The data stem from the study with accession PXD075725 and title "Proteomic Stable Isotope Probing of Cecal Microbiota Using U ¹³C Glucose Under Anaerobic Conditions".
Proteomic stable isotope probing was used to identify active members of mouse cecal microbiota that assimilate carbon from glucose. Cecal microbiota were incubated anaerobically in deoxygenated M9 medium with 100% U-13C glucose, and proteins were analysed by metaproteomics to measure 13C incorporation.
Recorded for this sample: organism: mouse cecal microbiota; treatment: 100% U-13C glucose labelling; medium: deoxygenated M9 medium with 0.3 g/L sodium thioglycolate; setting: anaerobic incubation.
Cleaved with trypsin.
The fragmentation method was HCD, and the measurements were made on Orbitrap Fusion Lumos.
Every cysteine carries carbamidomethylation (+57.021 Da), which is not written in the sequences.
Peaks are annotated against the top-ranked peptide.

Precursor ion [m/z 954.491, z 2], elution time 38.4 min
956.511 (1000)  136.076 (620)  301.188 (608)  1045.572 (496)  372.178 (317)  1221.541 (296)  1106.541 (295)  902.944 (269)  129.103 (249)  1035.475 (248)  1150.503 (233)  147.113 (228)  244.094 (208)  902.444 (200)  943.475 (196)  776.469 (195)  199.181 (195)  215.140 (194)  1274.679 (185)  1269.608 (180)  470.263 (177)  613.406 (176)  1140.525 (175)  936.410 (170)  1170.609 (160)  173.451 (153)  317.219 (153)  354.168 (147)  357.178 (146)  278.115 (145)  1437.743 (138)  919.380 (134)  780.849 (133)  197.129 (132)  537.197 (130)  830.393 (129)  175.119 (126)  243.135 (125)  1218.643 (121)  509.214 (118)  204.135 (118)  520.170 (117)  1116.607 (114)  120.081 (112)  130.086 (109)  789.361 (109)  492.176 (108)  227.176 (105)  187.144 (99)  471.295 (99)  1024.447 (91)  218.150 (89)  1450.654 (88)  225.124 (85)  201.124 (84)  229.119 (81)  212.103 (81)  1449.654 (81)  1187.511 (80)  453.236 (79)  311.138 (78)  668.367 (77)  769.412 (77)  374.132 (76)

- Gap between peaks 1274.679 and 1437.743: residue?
  The match is tyrosine (Y): gap 163.064, residue mass 163.063.

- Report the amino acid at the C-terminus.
  It is lysine (K).

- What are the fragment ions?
    129.103 y1-H2O
  130.086 y1-NH3
  136.076 immonium Y
  147.113 y1
  215.140 a2
  225.124 b2-H2O
  243.135 b2
  354.168 b3-H2O
  372.178 b3
  453.236 b4-H2O
  613.406 y5
  776.469 y6
  1045.572 y9
  1116.607 y10
  1274.679 y12
  1437.743 y13

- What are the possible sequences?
  ELEVYGTAPGDYPLQKK
Confidence: 99%

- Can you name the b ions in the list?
  b2 and b3.

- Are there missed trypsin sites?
  1, on the C-terminal side of K16.